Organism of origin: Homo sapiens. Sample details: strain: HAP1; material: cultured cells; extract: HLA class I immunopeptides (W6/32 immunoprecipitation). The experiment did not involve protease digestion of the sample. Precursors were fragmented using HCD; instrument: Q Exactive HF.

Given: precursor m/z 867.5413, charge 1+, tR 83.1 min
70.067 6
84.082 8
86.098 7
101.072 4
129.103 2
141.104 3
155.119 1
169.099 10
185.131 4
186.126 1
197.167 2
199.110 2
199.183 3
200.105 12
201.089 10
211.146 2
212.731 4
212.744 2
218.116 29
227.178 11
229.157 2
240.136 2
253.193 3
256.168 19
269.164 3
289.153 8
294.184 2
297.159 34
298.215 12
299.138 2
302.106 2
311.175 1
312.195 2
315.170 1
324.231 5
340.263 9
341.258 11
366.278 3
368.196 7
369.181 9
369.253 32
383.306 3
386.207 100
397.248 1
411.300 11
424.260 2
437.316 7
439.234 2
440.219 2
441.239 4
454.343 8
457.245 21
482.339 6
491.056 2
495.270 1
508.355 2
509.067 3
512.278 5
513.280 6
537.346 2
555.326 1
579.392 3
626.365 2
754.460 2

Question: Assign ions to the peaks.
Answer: 218.116 = y2; 289.153 = y3; 386.207 = y4; 457.245 = y5; 754.460 = y8; 227.178 = b2; 340.263 = b3; 411.300 = b4; 482.339 = b5; 579.392 = b6; 200.105 = y2-H2O; 368.196 = y4-H2O; 369.181 = y4-NH3; 440.219 = y5-NH3; 199.183 = a2; 383.306 = a4; 454.343 = a5; 141.104 = internal AP-CO; 169.099 = internal AP; 185.131 = internal LA; 240.136 = internal AAP; 256.168 = internal LAA; 297.159 = internal PAQ; 298.215 = internal LLA; 311.175 = internal AAPA; 369.253 = internal LLAA; 70.067 = P immonium; 86.098 = L/I immonium; 101.072 = Q immonium

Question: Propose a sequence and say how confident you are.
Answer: LLLAAPAQA, probability 99%

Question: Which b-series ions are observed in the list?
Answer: b2, b3, b4, b5 and b6.